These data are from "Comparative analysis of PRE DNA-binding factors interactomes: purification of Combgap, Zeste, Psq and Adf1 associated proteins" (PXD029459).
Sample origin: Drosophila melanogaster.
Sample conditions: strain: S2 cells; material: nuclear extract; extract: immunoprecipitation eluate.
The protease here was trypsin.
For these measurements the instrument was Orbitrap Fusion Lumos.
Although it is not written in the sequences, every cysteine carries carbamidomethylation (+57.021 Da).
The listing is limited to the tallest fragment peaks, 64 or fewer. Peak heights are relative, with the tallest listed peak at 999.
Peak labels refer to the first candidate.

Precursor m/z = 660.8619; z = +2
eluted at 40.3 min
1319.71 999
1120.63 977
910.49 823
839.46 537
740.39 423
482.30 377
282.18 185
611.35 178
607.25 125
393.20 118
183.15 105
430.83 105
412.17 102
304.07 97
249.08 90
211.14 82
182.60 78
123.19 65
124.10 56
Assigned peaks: 482.30 (y4), 611.35 (y5 +E), 740.39 (y6 +E), 839.46 (y7 +V), 910.49 (y8 +A), 1120.63 (y10 +PL), 393.20 (b4-H2O), 183.15 (PL-CO internal), 211.14 (PL internal), 282.18 (APL internal)
Interpretation: EAPLAVEEPPIR (prob. 99%)
Modifications: none
Elemental formula: C59H97N15O19
Precursor mass error: +0.6 ppm
Intensity explained: 69%
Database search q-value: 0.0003
Protein match: CDK5RAP3 protein homolog (CG30291, Q95SK3)
Species: Drosophila melanogaster